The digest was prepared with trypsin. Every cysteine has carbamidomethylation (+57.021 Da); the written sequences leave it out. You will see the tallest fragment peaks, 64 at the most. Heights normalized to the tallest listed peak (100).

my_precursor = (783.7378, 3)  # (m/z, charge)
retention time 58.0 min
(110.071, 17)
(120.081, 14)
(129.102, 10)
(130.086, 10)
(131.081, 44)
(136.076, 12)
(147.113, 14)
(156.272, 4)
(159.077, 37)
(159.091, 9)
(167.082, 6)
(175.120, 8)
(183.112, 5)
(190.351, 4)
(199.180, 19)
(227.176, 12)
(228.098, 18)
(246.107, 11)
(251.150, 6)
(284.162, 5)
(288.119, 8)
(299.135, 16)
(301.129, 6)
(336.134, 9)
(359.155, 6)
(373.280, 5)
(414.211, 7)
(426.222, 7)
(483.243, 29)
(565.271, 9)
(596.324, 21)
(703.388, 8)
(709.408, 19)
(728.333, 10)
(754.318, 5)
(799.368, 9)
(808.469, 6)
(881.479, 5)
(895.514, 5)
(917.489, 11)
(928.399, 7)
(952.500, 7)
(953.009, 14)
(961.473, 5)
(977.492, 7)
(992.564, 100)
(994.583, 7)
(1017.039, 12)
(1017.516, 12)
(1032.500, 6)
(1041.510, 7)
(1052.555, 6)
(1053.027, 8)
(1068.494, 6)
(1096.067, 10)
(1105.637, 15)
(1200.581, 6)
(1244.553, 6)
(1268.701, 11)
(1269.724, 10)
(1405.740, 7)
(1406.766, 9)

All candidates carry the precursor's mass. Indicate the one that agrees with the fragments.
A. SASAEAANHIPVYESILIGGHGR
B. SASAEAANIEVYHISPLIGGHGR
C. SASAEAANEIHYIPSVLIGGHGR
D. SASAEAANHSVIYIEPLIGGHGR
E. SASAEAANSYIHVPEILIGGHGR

Answer: C
The b and y ion matches total 12 for A, 13 for B, 19 for C, 12 for D and 12 for E.

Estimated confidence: 0.99
Ions assigned: y1 +R at 175.120 | y4 +GHG at 426.222 | y5 +G at 483.243 | y6 +I at 596.324 | y7 +L at 709.408 | y8 +V at 808.469 | y9 +S at 895.514 | y10 +P at 992.564 | y11 +I at 1105.637 | y12 +Y at 1268.701 | y13²⁺ +H at 703.388 | y16²⁺ +NEI at 881.479 | y18²⁺ +AA at 952.500 | y19²⁺ +E at 1017.039 | y20²⁺ +A at 1052.555 | y21²⁺ +S at 1096.067 | b2 +SA at 159.077 | b3 +S at 246.107 | b12 at 1244.553 | b3-H2O at 228.098 | b4-H2O at 299.135 | a2 at 131.081 | int. LI-CO at 199.180 | int. LI at 227.176 | int. IH at 251.150 | int. PSV at 284.162 | int. SAE at 288.119 | int. HY at 301.129 | int. ASAE at 359.155 | int. IHY at 414.211 | immonium H at 110.071 | immonium Y at 136.076 | y18²⁺ isotope at 953.009